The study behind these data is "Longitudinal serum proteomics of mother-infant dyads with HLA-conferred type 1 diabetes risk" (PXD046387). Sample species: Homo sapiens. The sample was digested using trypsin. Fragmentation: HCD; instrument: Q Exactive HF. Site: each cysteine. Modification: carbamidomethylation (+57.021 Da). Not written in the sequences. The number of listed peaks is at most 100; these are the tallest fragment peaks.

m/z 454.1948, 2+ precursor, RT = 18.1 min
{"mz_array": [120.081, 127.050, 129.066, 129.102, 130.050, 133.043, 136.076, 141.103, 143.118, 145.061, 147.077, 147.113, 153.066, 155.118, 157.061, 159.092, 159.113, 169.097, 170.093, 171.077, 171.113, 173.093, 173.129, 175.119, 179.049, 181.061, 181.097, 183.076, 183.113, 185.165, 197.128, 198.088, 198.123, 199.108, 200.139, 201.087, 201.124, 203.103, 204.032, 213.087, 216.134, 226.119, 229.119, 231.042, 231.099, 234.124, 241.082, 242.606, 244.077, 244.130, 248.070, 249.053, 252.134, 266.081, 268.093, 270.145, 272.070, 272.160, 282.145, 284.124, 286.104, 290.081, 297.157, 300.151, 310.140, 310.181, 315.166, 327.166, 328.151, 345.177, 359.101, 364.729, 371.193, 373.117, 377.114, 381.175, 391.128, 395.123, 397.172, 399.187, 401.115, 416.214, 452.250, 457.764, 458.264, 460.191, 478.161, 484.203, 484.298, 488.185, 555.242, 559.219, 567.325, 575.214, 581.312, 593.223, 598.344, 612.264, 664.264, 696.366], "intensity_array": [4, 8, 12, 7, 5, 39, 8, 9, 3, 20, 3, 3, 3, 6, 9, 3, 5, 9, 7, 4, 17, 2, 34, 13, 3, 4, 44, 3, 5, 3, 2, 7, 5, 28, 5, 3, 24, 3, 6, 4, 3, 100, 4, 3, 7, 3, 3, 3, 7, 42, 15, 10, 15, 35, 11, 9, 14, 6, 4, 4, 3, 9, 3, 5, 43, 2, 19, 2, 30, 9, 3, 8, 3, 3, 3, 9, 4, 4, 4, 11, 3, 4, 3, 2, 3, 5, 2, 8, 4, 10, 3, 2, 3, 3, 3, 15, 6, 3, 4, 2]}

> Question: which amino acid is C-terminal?
It is serine (S).

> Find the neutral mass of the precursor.
906.375 Da, calculated as (m/z − 1.00728) × 2.

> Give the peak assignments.
y2 +CS 266.081; y3 +E 395.123; y5 +PT 593.223; y6 +A 664.264; b1 +(+43.01)-T 145.061; b2 +V 244.130; b3 +A 315.166; y2-H2O 248.070; y3-H2O 377.114; y4-H2O 478.161; y5-H2O 575.214; b2-H2O 226.119; b3-H2O 297.157; a2 216.134; internal APT-H2O 252.134; internal APT 270.145; internal PTE-H2O 310.140; internal PTE 328.151; internal TEC-H2O 373.117; internal TEC 391.128; internal APTE 399.187; internal PTEC 488.185; immonium C(cam) 133.043

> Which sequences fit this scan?
(+43.01)-TVAPTECS
Reliability: 0.90
Not ruled out: nothing close

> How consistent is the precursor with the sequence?
Expected m/z 454.1949; deviation -0.3 ppm.

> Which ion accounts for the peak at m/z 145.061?
Assignment for m/z 145.061: b1, i.e. the first residue (T), charge 1+.

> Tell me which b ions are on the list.
b1, b2 and b3.